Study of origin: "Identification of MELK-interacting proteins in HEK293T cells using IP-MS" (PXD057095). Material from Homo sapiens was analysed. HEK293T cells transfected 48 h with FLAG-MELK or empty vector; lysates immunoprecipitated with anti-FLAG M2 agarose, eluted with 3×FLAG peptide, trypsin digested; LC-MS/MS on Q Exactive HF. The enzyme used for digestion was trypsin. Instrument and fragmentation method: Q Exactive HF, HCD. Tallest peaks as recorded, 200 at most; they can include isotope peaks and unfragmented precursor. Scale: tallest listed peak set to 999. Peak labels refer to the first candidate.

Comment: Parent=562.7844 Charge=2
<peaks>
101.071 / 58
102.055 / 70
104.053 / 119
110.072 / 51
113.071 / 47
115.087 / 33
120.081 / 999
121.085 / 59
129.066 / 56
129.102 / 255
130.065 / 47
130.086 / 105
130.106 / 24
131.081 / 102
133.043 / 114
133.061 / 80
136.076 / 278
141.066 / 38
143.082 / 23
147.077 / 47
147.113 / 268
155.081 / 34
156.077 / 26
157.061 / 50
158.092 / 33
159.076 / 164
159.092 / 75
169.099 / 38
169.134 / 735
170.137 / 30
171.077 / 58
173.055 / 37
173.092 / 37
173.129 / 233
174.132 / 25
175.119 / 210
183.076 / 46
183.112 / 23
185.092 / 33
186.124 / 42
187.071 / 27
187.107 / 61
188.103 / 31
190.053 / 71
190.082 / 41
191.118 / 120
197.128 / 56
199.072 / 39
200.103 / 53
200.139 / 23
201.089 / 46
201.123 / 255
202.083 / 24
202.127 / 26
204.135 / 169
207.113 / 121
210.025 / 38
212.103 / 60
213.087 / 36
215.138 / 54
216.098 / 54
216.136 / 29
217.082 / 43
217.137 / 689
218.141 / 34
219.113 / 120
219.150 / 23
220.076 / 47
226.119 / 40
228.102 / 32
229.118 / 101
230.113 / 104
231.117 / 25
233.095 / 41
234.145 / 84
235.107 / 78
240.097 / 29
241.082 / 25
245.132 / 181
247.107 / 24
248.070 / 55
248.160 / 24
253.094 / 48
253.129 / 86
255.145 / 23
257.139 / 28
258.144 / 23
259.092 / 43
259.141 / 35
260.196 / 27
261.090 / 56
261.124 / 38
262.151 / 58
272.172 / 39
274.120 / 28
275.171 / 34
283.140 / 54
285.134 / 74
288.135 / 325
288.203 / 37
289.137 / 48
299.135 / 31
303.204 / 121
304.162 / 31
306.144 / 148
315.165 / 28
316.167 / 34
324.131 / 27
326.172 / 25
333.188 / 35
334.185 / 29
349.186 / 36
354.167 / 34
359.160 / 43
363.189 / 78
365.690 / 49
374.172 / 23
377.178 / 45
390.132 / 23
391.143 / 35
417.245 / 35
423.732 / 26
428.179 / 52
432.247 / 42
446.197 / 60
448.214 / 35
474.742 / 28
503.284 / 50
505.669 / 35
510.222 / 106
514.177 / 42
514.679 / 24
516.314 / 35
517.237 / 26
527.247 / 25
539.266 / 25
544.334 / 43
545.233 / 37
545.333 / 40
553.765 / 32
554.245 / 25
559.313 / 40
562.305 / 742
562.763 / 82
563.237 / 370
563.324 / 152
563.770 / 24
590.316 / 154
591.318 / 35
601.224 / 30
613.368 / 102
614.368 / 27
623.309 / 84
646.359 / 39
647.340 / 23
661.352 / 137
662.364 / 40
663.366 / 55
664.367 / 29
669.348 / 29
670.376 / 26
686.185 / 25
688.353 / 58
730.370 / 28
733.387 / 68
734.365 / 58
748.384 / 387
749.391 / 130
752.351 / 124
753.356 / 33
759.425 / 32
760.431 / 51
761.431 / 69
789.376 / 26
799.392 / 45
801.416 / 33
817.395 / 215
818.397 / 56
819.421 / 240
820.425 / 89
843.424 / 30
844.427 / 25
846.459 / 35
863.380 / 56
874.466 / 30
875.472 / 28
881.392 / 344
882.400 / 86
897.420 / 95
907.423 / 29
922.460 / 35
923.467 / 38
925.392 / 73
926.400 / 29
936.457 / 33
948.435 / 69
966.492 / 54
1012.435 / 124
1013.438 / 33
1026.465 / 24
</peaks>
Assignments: 147.113 is y1 +K | 204.135 is y2 +G | 303.204 is y3 +V | 432.247 is y4 +E | 503.284 is y5 +A | 590.316 is y6 +S | 661.352 is y7 +A | 748.384 is y8 +S | 819.421 is y9 +A | 966.492 is y10 +F | 159.076 is b2 +AS | 306.144 is b3 +F | 377.178 is b4 +A | 129.102 is y1-H2O | 130.086 is y1-NH3 | 186.124 is y2-H2O | 187.107 is y2-NH3 | 730.370 is y8-H2O | 365.690 is y8-H2O++ | 801.416 is y9-H2O | 474.742 is y10-H2O++ | 141.066 is b2-H2O | 288.135 is b3-H2O | 517.237 is b6-H2O | 131.081 is a2 | 349.186 is a4 | 212.103 is internal ASA-H2O | 230.113 is internal ASA | 102.055 is imm E | 120.081 is imm F | 121.085 is imm F isotope | 130.106 is y1-H2O isotope | 231.117 is internal ASA isotope | 289.137 is b3-H2O isotope | 591.318 is y6 isotope | 749.391 is y8 isotope | 820.425 is y9 isotope
Top candidate: ASFASASAEVGK
Estimated probability: 0.99
Modified residues: none; Elemental formula: C48H77N13O18; Matched intensity: 30%; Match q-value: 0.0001; Source protein: Ribosomal RNA-processing protein 8 (RRP8, O43159); Position in protein: 79-90